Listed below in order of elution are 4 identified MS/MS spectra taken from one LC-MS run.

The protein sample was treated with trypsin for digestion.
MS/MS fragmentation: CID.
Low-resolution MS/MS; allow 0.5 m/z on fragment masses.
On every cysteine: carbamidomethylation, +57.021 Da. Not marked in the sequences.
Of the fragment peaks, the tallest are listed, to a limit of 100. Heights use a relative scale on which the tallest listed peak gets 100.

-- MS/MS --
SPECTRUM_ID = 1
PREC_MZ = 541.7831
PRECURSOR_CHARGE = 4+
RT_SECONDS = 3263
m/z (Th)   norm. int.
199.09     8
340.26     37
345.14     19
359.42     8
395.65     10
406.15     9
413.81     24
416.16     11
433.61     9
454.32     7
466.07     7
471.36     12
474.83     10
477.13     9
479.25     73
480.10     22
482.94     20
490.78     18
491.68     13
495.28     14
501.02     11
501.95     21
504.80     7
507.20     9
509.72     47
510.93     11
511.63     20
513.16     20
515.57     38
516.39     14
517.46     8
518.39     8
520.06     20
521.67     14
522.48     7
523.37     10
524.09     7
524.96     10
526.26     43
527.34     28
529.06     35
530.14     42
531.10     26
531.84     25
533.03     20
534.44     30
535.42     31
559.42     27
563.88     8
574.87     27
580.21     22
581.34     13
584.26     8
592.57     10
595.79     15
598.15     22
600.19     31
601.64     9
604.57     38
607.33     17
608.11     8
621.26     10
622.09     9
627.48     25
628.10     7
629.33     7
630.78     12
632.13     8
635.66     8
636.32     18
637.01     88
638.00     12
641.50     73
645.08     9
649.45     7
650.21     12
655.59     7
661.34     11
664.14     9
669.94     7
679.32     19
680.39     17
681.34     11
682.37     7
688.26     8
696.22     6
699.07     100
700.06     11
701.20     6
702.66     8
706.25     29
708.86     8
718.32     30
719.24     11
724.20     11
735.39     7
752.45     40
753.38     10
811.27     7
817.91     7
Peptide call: GGLHTVAVMNVGAPAAGMNAAVR (confidence 99%)
Molecular formula: C91H154N30O27S2; Bonds covered: 9 of 22
Marked peaks: y(3) (345.14), y(4) (416.16), y(5) (530.14), y(6) (661.34), y(7) (718.32), y(10)++ (479.25), b(5) (466.07), b(7) (636.32), b(8) (735.39), b(13)++ (604.57), b(17)++ (752.45), b(18)++ (817.91), y(7) isotope (719.24)

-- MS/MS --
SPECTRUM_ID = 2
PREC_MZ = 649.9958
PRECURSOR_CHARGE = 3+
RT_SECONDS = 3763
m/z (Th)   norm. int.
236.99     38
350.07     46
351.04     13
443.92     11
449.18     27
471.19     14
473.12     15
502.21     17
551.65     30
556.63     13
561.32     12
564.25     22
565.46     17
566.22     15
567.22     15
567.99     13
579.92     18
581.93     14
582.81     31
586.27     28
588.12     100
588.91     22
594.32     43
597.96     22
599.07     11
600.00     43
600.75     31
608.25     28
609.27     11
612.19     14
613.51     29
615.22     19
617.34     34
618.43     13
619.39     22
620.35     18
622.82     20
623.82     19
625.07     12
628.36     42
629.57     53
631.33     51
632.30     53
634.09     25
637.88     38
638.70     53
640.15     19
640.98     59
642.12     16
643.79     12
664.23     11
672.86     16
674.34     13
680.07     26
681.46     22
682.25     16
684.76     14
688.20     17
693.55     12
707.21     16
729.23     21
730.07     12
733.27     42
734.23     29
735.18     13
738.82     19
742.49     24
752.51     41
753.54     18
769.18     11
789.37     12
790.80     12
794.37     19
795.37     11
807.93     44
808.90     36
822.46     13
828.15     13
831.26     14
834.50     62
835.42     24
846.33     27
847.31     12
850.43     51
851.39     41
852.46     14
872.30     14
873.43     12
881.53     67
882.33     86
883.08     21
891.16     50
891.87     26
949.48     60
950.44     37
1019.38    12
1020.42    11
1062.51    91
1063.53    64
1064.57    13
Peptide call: GEM[+15.9949]MDLQHGSLFLKTPK (confidence 90%); GEMM[+15.9949]DLQHGSLFLKTPK (confidence 5%)
The fragments leave the site open.
Molecular formula: C85H138N22O26S2; Bonds covered: 10 of 16
Marked peaks, taking the likeliest candidate: y(4) (473.12), y(5) (586.27), y(6) (733.27), y(10)++ (564.25), y(11)++ (628.36), y(13)++ (742.49), y(14)++ (807.93), y(15)++ (881.53), y(15)+++ (588.12), y(16)+++ (631.33), b(10)++ (551.65), b(11)++ (608.25)

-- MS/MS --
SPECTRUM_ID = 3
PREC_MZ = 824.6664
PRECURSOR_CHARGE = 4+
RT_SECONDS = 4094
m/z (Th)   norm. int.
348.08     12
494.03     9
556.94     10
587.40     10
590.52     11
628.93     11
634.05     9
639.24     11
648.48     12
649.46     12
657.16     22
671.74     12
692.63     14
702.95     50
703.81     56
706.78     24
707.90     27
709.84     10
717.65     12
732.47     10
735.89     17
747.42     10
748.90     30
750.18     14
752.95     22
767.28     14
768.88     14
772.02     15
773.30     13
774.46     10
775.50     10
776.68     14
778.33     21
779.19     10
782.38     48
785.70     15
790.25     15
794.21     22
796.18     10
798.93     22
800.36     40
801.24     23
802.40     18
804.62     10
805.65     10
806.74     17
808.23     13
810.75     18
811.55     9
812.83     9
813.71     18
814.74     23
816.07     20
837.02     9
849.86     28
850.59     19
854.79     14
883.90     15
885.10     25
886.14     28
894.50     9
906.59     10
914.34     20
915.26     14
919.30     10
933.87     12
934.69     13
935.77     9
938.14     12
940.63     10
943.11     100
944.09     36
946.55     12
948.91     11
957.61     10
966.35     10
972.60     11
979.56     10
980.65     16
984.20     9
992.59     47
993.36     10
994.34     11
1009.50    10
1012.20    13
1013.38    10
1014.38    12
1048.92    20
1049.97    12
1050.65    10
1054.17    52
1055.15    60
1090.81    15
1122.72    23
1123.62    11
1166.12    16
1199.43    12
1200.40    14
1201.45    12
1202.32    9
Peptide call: GIWHNDNKSFLVWVNEEDHLRVISMEK (confidence 99%)
Molecular formula: C148H223N41O43S; Bonds covered: 6 of 26
Marked peaks: y(13)++ (800.36), y(15)++ (943.11), y(16)++ (992.59), y(18)++ (1122.72), y(18)+++ (748.90), y(19)++ (1166.12), b(10) (1199.43)

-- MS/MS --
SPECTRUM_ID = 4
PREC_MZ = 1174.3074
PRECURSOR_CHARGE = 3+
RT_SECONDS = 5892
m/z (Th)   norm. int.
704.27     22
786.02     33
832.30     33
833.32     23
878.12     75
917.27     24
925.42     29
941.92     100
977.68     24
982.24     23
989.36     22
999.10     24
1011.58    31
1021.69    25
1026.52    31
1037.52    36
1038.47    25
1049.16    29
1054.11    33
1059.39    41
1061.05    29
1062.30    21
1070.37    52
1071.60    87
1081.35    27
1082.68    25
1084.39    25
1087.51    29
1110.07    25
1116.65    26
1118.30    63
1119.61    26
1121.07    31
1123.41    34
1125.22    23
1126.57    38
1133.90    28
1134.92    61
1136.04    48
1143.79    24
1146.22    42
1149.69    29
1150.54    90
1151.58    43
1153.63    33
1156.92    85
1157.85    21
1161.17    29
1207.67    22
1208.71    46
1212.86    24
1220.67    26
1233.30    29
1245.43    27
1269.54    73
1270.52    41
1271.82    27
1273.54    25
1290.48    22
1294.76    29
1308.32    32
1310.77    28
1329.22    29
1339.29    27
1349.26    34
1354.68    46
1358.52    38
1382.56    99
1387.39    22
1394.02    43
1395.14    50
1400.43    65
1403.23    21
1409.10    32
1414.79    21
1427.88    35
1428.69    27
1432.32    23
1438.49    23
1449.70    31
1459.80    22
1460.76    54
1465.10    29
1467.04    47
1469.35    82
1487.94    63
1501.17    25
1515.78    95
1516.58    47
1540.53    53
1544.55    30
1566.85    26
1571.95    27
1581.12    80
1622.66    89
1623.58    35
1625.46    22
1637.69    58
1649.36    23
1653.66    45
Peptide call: IIAPPERKYSVWIGGSILASLSTFQQMWITK (confidence 90%)
Molecular formula: C165H258N40O43S; Bonds covered: 13 of 30
Marked peaks: y(8) (1081.35), y(10) (1269.54), y(11) (1382.56), y(12) (1469.35), y(13) (1540.53), y(14) (1653.66), y(20)++ (1133.90), y(26)++ (1515.78), b(16)++ (878.12), b(19)++ (1026.52), b(20)++ (1070.37), b(21)++ (1126.57), b(23)++ (1220.67), b(25)++ (1358.52), b(27)++ (1487.94), b(28)++ (1581.12), b(29)++ (1637.69), y(7)-NH3 (917.27), b(20)-H2O++ (1061.05), b(22)-H2O++ (1161.17), y(10) isotope (1270.52)